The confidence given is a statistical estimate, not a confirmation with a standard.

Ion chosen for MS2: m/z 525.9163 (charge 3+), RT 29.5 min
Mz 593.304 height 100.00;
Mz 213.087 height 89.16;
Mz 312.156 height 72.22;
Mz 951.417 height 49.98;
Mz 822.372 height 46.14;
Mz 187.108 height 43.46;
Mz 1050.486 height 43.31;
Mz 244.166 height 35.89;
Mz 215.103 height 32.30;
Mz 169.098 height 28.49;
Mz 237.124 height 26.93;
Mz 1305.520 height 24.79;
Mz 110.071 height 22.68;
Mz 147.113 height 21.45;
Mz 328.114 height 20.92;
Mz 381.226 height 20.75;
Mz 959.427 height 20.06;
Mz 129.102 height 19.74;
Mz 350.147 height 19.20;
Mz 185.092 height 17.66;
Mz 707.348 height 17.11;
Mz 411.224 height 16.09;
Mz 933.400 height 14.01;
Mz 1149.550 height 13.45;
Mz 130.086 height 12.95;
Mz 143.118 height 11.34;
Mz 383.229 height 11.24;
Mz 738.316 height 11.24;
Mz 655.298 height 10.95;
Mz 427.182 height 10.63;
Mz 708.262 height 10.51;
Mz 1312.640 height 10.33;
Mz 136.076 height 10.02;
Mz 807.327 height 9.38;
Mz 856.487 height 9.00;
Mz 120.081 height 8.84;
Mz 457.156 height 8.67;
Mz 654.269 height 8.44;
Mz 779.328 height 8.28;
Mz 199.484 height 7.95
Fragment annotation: 147.113: y(1) +K, 244.166: y(2) +P, 381.226: y(3) +H, 593.304: y(5) +PD, 707.348: y(6) +N, 822.372: y(7) +D, 951.417: y(8) +E, 1050.486: y(9) +V, 1149.550: y(10) +V, 215.103: b(2) +VD, 312.156: b(3) +P, 427.182: b(4) +D, 129.102: y(1)-H2O, 130.086: y(1)-NH3, 933.400: y(8)-H2O, 187.108: a(2), 185.092: DP-CO internal, 213.087: DP internal, 328.114: DPD internal, 350.147: PDH internal, 411.224: PDVV internal, 655.298: PDVVED internal, 110.071: imm H
Peptide call: VDPDVVEDNPDHPK
ID confidence: confident, 99%
Calculated monoisotopic mass: 1574.7213 Da
Explained intensity: 77%
Backbone bonds with an ion: 11 of 13
Source protein: Sulfatase-modifying factor enzyme-like domain-containing protein (TPHV1_80003, A0A0B7H1Y9)
Order not shown by the fragments: V1-D2, P10-D11

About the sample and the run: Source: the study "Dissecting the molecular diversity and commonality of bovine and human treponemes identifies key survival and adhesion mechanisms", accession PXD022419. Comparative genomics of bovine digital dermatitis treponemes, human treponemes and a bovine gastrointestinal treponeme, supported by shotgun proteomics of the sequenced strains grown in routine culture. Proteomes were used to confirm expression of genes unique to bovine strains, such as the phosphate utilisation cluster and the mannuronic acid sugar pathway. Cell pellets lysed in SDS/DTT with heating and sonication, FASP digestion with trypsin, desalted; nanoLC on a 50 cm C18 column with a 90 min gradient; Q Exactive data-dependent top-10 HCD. The sample: organism: Treponema phagedenis; material: cell pellet. Protease used: trypsin. Measured on Q Exactive.